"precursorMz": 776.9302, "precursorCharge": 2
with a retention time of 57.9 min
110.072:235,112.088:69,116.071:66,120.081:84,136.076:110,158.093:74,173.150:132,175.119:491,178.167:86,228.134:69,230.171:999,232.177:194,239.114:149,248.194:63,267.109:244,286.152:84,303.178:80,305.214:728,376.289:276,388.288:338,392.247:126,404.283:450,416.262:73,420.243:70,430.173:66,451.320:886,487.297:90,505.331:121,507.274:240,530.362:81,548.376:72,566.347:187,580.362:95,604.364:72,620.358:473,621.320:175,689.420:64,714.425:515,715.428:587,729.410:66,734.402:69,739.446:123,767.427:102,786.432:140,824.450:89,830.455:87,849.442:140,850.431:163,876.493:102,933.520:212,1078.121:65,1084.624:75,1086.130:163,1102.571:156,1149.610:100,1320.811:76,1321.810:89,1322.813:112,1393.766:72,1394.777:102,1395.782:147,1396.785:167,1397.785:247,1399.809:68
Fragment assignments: 451.320 -> y1, 566.347 -> y2, 729.410 -> y3, 786.432 -> y4, 404.283 -> b1, 505.331 -> b2, 620.358 -> b3, 767.427 -> b4, 824.450 -> b5, 376.289 -> a1, 120.081 -> imm(F), 136.076 -> imm(Y), 305.214 -> cleaved tag
Call: (+304.21)-VTDFGYDK(+304.21), probability 99%
Calculated monoisotopic mass: 1551.8430 Da; Bond coverage: 7 of 7; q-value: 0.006; Organism: Arabidopsis thaliana; Observed mass: 1551.846 Da; Residues the ladder does not order: none

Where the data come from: Material from Arabidopsis thaliana was analysed. The sample: material: seedlings; medium: MS solid medium. Protease: trypsin. Instrument: Q Exactive HF, HCD.